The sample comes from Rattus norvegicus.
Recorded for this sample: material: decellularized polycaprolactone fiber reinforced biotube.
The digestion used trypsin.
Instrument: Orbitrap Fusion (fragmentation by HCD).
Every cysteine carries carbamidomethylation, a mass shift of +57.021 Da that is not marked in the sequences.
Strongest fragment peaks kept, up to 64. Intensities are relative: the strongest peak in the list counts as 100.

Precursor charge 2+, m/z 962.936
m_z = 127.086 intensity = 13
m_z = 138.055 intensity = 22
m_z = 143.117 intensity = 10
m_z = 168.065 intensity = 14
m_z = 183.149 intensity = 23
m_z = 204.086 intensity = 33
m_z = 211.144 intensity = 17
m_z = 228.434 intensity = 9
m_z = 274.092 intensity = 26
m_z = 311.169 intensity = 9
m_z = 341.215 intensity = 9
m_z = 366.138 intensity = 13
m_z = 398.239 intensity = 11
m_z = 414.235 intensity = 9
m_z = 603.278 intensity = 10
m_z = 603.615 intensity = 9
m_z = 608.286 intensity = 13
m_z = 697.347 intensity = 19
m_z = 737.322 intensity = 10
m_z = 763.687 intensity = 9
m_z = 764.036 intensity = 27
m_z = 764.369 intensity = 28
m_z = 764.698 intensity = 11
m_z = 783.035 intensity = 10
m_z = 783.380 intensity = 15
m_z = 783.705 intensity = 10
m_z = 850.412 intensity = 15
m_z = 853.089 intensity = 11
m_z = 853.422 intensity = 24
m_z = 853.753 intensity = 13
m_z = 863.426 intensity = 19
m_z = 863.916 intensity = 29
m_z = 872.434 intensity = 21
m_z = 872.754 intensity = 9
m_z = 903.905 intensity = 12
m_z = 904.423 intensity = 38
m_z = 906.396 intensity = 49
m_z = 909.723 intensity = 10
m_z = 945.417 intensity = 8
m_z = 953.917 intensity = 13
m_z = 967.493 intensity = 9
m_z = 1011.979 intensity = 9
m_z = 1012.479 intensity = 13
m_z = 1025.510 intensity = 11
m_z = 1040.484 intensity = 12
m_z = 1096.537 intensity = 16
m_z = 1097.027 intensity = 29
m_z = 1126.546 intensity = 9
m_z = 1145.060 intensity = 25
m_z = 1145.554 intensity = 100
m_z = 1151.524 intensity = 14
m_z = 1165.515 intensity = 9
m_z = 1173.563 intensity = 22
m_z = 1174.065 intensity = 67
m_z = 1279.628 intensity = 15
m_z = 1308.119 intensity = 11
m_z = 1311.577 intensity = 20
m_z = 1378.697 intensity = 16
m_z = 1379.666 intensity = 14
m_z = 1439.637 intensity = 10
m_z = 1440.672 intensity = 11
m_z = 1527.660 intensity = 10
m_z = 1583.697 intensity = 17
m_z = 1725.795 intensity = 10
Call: LPMGSQCSVDLESTSGEK (near certain)
Elemental formula: C77H129N21O32S2
Explained intensity: 18%
Identified fragments: [(608.286, "y6"), (737.322, "y7"), (850.412, "y8"), (1151.524, "y11"), (1311.577, "y12"), (1439.637, "y13"), (1583.697, "y15"), (906.396, "y17(2+)"), (211.144, "b2"), (183.149, "a2"), (953.917, "prec-18(2+)")]